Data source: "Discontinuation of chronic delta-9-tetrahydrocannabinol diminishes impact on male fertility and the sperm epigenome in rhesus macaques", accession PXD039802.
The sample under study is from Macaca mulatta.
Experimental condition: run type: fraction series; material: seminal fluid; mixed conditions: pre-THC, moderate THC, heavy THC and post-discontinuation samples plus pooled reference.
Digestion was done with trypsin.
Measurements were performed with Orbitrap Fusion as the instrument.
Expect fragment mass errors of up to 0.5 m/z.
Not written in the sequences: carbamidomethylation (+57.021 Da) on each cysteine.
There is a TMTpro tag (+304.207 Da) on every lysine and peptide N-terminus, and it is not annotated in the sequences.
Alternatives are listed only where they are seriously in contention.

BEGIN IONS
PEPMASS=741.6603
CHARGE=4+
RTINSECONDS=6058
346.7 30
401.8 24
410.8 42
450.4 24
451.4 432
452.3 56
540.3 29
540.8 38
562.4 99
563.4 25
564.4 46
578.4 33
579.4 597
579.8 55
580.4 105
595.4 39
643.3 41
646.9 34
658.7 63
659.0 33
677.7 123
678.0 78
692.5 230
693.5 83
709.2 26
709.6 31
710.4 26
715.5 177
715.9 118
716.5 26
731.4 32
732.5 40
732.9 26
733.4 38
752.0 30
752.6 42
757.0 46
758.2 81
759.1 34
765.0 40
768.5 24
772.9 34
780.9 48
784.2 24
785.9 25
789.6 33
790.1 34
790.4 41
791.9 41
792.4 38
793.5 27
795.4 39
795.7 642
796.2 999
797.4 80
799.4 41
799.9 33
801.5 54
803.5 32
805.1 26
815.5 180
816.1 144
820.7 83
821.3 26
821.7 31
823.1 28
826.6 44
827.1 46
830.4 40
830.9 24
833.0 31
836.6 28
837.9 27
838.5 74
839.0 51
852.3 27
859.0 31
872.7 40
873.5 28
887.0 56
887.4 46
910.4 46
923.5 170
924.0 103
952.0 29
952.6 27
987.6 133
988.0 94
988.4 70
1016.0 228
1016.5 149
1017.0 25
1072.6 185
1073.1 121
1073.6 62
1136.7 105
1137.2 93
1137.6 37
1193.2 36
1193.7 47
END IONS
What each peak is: 451.4 = y1 +K, 579.4 = y2 +Q, 692.5 = y3 +L, 820.7 = y4 +Q, 1193.7 = b8, 715.5 = b10++ +VH, 815.5 = b12++ +VT, 987.6 = b16++, 1016.0 = b17++ +G, 1072.6 = b18++ +L, 1136.7 = b19++ +Q, 562.4 = y2-NH3, 923.5 = b14++ or a6, 452.3 = y1 13C, 563.4 = y2-NH3 13C, 693.5 = y3 13C
Call: SNTVMNELVHVTSEGAGLQLQK
ID confidence: 0.99
Modifications: only the fixed ones
Elemental formula: C115[13C]14H217N31[15N]4O41S
Calculated monoisotopic mass: 2962.6043 Da
Bonds covered: 9 of 21
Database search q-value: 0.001